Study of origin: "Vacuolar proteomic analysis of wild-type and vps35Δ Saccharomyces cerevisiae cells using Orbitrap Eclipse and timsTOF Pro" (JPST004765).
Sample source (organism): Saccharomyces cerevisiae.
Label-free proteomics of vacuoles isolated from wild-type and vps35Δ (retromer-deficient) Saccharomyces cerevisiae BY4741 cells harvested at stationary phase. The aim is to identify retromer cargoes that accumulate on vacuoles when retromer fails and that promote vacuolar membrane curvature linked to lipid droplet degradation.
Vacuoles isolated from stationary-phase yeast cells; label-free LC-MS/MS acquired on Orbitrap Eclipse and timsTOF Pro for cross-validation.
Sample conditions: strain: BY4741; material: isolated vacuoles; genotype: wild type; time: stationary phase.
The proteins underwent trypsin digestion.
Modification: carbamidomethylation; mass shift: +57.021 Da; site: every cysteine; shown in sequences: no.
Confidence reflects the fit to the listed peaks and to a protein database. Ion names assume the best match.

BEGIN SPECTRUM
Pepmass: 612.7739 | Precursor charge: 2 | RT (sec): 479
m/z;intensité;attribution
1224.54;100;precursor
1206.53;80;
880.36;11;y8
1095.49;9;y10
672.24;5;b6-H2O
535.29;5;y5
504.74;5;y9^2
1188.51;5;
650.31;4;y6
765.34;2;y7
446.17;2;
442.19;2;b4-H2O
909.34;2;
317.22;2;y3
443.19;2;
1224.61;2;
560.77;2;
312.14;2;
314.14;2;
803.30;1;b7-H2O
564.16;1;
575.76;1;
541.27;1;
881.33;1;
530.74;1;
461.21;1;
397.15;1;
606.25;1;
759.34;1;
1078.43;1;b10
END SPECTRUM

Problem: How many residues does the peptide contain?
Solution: Its length is 11 residues.

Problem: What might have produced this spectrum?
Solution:
1) ESKDDDMSLGK: very strong

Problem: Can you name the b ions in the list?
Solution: b10.

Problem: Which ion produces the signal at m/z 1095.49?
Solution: m/z 1095.49 corresponds to y10, i.e. the last 10 residues (SKDDDMSLGK), charge 1+.

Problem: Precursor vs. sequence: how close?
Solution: Theoretical m/z 612.7743; mass error -0.6 ppm.